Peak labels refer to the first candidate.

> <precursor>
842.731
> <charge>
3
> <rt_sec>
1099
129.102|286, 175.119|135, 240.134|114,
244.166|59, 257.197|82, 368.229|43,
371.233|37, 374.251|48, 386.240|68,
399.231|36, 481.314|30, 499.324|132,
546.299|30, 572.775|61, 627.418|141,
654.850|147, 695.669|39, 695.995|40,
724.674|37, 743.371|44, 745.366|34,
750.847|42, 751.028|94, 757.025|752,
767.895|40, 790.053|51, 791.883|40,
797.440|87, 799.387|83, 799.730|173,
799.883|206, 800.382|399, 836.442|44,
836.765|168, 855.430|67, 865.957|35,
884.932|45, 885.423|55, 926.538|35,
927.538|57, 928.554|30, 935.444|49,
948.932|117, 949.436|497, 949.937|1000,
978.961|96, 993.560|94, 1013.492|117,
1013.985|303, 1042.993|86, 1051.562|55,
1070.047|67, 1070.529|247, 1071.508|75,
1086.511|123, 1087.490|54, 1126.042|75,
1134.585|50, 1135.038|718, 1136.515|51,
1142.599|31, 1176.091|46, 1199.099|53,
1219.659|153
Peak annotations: {"y1": 175.12, "b3-H2O": 240.13, "y3": 374.25, "y5": 546.30, "y21+++": 757.03, "y13++": 791.88, "y16++": 935.44, "y17++": 978.96, "y19++": 1042.99, "y20++": 1086.51, "y21++": 1135.04}
Candidate: ASVPSGASTGEHEAWELRDGDAKR (probable)
Formula: C105H164N34O39
Bond coverage: 9 of 23
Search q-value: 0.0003
Residues the ladder does not order: A1-V3, G6-A7, T9-E11, H12-D19, G20-D21, A22-K23
Another precursor seems to contribute: KKEIKPSDVPEEERDYYLER [z=3] - b2 257.20, b3 386.24, b4 499.32, b5 627.42, y5 743.37

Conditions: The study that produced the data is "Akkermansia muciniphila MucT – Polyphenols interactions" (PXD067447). The biological source of the sample is Akkermansia muciniphila ATCC BAA-835. Conditions of this sample: strain: MucT (ATCC BAA-835); material: cells; medium: basal medium; treatment: vehicle control; time: 21 h. Digestion protease: trypsin. The instrument was Orbitrap Exploris 480, and the fragmentation method was HCD.